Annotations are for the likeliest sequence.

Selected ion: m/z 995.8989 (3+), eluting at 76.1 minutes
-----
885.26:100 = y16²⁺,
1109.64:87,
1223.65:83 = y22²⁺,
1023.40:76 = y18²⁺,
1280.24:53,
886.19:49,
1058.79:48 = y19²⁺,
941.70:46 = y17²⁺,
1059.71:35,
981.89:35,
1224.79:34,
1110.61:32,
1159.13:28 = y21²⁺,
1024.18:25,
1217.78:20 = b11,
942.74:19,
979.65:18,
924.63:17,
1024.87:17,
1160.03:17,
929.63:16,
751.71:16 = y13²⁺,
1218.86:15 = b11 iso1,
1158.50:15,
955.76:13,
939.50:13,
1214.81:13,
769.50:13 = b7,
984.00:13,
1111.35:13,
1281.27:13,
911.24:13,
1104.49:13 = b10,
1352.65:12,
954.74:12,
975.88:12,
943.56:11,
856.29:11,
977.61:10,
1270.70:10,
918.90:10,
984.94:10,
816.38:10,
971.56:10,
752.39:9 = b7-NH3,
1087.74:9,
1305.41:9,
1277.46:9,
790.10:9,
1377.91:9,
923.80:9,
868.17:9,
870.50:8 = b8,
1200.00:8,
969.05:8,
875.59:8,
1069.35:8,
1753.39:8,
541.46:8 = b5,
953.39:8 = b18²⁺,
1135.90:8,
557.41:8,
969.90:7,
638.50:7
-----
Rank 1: LSNLIEVTAYIPGIGHNLQEHSVVLIR
Est. probability: 90%
Alternative assignments: none close
Modifications: none
Calculated monoisotopic mass: 2984.6447 Da
Error: +10.1 ppm
Backbone bonds with an ion: 9 of 26
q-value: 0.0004
Observed mass: 2984.675 Da
Order not fixed by the main ion series: L1-I5, P12-I14, G15-L18, Q19-R27

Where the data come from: The study covers Streptococcus agalactiae FSL S3-026 and Streptococcus dysgalactiae subsp. equisimilis SK1249. The enzyme used for digestion was trypsin. Fragment m/z values are accurate only to about 0.5.